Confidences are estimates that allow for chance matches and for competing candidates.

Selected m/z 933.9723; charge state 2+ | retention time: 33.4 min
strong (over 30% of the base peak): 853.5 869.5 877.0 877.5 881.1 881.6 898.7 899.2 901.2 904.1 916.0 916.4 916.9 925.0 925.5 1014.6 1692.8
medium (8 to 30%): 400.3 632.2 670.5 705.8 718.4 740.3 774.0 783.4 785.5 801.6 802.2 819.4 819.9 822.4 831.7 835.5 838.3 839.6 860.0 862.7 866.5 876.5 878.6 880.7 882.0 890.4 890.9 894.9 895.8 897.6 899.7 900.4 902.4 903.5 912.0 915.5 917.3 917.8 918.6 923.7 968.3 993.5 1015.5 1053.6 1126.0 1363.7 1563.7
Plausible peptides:
1) EIVGENTRDIHVAEER (prob. 99%)
Mods: none
Monoisotopic mass: 1865.9232 Da
Mass error: +3.7 ppm
Share of listed intensity explained: 21%
Cleavages seen: 8 of 15
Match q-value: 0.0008
Neutral mass: 1865.930 Da
Peak assignments:
  670.5 y11^2
  740.3 y6
  835.5 y7-H2O
  853.5 y7
  869.5 y15^2
  925.0 parent-H2O^2
  968.3 y8
  1014.6 b9
  1015.5 b9 isotope
  1363.7 b12
  1563.7 b14
  1692.8 b15

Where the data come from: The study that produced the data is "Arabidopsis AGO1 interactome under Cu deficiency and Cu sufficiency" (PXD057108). Sample origin: Arabidopsis thaliana. Seedlings grown 12 days on Cu-sufficient or Cu-deficient plates; TST-AGO1 complexes purified on Strep-Tactin XT; short SDS-PAGE, in-gel trypsin digestion, C18 desalting; nanoLC C18 60 min gradient, Orbitrap Fusion positive DDA Top50 with CID ion-trap MS/MS. Protease used: trypsin. Mass spectrometer: Orbitrap Fusion. Fragmentation method: CID. Fragments were measured at unit resolution, so match them within 0.5 m/z.